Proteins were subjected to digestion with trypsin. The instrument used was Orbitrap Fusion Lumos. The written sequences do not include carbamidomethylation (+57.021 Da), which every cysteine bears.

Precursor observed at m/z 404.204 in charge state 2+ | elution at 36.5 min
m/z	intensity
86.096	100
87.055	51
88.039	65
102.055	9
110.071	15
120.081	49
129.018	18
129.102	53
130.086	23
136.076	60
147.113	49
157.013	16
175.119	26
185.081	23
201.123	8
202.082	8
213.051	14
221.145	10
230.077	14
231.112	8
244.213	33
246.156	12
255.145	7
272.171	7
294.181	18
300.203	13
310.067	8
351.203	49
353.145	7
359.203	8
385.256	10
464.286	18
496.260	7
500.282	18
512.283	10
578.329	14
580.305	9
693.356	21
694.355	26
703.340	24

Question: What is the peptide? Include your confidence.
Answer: NDNLGFK (high, 99%)

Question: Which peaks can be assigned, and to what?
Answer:
86.096: imm(L/I)
87.055: a1
88.039: imm(D)
120.081: imm(F)
129.102: y1-H2O
130.086: y1-NH3
147.113: y1
202.082: a2
213.051: b2-NH3
230.077: b2
294.181: y2
351.203: y3
464.286: y4
578.329: y5
693.356: y6

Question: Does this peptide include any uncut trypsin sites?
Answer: No, none.

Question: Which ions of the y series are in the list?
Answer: y1, y2, y3, y4, y5 and y6.